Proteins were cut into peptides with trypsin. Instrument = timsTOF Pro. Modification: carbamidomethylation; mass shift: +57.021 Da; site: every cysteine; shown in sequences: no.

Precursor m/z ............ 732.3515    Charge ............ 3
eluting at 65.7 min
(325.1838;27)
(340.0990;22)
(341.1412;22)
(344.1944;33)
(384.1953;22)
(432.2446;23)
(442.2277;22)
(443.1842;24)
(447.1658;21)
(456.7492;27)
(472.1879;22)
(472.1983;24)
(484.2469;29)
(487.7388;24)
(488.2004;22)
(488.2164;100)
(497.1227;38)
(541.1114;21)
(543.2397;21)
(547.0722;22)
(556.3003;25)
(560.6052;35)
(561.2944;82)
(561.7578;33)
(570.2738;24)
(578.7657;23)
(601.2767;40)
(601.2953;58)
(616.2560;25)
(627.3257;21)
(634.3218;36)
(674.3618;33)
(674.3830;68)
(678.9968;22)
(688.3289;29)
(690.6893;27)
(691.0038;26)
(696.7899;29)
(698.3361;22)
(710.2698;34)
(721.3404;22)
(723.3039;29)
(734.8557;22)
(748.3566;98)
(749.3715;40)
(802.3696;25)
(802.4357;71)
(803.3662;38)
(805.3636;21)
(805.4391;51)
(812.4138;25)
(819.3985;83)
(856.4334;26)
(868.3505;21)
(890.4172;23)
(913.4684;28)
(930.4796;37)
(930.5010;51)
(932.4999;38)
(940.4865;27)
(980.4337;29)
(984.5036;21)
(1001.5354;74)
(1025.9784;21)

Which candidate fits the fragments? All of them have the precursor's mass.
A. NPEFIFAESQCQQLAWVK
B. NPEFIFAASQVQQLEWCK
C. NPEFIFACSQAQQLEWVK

C
Matched b and y ions stand at 5 for A, 5 for B and 10 for C.

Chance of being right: 99%
Peak assignments:
y4	561.2944
y5	674.3830
y6	802.4357
y7	930.5010
y8	1001.5354
b3	341.1412
b4	488.2164
b5	601.2953
b6	748.3566
b7	819.3985
y7-NH3	913.4684
y7-H2O²⁺	456.7492
y8-NH3	984.5036
y9-H2O²⁺	556.3003
b7-NH3	802.3696
internal ACSQ	447.1658
internal PEFIF	634.3218